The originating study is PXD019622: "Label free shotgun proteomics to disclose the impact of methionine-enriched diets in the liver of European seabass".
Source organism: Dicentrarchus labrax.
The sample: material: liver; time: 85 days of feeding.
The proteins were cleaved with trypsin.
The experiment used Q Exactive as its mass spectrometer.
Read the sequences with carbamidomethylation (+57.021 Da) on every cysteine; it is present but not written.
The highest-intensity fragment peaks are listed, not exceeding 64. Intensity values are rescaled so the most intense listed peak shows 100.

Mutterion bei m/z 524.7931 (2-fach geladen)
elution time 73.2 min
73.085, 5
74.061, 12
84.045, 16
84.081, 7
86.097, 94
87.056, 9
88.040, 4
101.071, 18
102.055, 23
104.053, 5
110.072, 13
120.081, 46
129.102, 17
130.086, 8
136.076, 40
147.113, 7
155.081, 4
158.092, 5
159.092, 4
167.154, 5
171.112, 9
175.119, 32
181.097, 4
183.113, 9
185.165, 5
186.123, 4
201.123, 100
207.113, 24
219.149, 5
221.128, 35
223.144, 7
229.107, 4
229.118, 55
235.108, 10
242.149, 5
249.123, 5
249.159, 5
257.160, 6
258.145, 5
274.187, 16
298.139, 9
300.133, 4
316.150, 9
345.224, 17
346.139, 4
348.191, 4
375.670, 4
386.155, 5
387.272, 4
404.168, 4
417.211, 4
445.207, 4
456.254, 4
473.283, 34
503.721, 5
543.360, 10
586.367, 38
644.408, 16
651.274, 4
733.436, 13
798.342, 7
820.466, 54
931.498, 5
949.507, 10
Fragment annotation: {"175.119": "y1", "274.187": "y2", "345.224": "y3", "473.283": "y4", "586.367": "y5", "733.436": "y6", "820.466": "y7", "949.507": "y8", "229.118": "b2", "316.150": "b3", "158.092": "y1-17", "257.160": "y2-17", "456.254": "y4-17", "931.498": "y8-18", "298.139": "b3-18", "445.207": "b4-18", "201.123": "a2", "171.112": "int. AV", "207.113": "int. SF-28", "235.108": "int. SF", "242.149": "int. LQ", "348.191": "int. SFL", "84.045": "imm E-18", "86.097": "imm L/I", "101.071": "imm Q", "102.055": "imm E", "120.081": "imm F"}
Possible sequences: {"VESFLQAVR": "very high"}
Calculated monoisotopic mass: 1047.5713 Da; Explained intensity: 69%; Cleavages seen: 8 of 8; Protein: N-acetylgalactosamine kinase (galk2, A0A8C4EIR2); Position in protein: 417-425; Taxon: Dicentrarchus labrax; Order not shown by the fragments: none
Looks chimeric with: EHHQTYLDLNPTTGVIVR (4+, m/z 524.03): y3 387.272, b3 404.168, y5 543.360, y6 644.408